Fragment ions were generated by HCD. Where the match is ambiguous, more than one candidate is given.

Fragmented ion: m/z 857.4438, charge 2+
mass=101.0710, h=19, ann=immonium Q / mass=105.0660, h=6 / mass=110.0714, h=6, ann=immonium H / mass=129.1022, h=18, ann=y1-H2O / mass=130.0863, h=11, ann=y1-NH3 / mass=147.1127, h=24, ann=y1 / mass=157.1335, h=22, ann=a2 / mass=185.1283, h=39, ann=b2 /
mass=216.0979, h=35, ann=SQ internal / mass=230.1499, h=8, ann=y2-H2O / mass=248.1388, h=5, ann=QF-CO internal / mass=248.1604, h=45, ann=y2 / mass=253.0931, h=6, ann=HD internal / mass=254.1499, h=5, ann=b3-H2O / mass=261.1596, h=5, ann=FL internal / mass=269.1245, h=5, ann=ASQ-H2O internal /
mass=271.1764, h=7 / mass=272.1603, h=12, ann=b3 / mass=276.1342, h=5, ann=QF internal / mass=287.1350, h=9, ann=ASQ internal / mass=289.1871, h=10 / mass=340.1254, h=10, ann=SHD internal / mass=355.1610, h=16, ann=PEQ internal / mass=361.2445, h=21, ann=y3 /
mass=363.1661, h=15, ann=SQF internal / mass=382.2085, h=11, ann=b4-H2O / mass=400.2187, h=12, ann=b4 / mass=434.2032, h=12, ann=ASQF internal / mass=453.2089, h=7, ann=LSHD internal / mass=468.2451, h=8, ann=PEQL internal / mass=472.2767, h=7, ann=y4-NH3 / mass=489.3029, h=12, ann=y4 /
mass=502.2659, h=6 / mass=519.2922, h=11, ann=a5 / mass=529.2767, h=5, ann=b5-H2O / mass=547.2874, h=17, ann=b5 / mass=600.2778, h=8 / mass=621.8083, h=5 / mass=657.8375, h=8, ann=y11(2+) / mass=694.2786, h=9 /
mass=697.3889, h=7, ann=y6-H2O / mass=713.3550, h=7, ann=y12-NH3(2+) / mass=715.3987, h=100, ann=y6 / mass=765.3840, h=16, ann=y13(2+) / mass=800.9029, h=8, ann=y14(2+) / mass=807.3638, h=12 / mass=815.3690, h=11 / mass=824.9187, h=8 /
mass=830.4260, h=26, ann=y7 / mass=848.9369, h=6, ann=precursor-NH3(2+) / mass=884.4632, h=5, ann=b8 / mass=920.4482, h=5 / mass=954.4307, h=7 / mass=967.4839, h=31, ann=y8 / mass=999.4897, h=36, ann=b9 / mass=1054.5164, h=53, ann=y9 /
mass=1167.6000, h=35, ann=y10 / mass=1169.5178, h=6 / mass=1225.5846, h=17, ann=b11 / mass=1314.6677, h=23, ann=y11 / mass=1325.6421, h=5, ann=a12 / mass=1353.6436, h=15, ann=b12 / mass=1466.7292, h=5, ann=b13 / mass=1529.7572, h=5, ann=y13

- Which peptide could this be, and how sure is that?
    LASQFLSHDPEQLTK - near certain, 99%

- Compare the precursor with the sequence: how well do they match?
  We calculate m/z 857.4440, so the error is -0.2 ppm.

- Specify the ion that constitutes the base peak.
  The annotation at m/z 715.3987 is y6, which stands for the last 6 residues (PEQLTK), charge 1+.

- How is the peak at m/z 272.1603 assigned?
  At m/z 272.1603: b3, corresponding to the first 3 residues (LAS), charge 1+.

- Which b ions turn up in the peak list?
  b2, b3, b4, b5, b8, b9, b11, b12 and b13.